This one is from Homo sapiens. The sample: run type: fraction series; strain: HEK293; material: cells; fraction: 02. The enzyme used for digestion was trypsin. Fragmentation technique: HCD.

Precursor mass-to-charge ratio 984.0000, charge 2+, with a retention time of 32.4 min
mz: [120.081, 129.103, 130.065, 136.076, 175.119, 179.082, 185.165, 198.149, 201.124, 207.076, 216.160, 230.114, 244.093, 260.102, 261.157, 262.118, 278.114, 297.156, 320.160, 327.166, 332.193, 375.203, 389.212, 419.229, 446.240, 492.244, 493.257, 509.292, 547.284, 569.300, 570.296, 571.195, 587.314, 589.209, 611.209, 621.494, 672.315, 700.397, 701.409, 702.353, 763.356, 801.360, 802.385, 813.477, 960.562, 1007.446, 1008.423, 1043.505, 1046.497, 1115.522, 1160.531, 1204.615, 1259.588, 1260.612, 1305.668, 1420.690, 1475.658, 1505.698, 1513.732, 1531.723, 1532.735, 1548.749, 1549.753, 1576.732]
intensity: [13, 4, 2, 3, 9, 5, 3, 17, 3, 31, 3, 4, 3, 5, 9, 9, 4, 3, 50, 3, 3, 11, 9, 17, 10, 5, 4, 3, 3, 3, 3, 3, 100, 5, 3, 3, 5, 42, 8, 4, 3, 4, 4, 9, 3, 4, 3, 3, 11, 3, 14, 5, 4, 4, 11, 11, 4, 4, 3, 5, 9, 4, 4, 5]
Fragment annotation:
- 261.16: y2
- 332.19: y3
- 389.21: y4
- 587.31: y6
- 700.40: y7
- 813.48: y8
- 960.56: y9
- 1204.62: y11
- 1305.67: y12
- 1420.69: y13
- 1548.75: y14
- 207.08: b1
- 320.16: b2
- 419.23: b3
- 547.28: b4
- 763.36: b6
- 129.10: y1-H2O
- 569.30: y6-H2O
- 570.30: y6-NH3
- 1531.72: y14-NH3
- 179.08: a1
- 230.11: int. TGA
- 244.09: int. QD
- 327.17: int. PTGA
- 120.08: imm(F)
- 136.08: imm(Y)
- 1549.75: y14 isotope
Plausible peptides:
1. (carb)-YLVQDTDEFILPTGANK (confidence 99%)
Calculated mass: 1965.9684 Da
Error: +8.7 ppm
Explained intensity: 64%
Residues whose order the peaks leave open: D7-E8, P12-T13, N16-K17